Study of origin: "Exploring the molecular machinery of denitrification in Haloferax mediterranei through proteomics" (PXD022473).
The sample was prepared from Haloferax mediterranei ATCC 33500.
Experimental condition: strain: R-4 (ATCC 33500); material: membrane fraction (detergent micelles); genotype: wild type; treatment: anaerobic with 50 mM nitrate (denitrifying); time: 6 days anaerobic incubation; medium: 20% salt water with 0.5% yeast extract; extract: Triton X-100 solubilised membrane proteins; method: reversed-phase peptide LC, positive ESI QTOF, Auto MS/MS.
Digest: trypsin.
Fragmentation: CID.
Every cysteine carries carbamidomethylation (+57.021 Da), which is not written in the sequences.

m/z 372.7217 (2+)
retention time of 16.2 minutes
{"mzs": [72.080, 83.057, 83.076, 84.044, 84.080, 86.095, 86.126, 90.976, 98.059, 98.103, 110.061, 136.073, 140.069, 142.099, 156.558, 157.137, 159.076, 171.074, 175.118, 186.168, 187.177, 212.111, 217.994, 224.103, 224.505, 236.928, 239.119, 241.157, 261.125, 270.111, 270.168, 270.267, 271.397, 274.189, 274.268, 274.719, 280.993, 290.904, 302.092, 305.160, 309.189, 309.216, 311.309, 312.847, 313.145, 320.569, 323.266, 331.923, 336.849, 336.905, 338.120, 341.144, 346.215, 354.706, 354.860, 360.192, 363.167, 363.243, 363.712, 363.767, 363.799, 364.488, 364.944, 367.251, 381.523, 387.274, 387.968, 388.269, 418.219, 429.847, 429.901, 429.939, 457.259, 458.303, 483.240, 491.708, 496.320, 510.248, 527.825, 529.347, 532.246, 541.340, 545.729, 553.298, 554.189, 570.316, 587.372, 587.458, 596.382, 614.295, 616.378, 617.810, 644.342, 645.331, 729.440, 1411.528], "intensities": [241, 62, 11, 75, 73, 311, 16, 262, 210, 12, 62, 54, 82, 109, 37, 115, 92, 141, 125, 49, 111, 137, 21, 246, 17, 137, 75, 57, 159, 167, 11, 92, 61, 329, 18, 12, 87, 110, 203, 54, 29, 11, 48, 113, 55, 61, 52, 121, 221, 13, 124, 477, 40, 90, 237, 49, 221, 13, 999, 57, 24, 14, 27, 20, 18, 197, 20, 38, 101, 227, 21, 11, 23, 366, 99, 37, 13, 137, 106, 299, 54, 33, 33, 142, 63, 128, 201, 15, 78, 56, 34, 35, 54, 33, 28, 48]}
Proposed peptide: QSAALVR, very strong
Precursor error: -0.2 ppm; Explained intensity: 38%; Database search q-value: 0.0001; Source protein: DUF7847 domain-containing protein (HFX_5073, I3R9J8); Taxon: Haloferax mediterranei
Interpreted peaks:
- 175.12: y1
- 274.19: y2
- 387.27: y3
- 458.30: y4
- 529.35: y5
- 616.38: y6
- 570.32: b6
- 270.11: b3-NH3
- 341.14: b4-NH3
- 553.30: b6-NH3
- 363.71: parent-H2O^2
- 72.08: imm. V
- 84.04: imm. Q-NH3
- 86.10: imm. L/I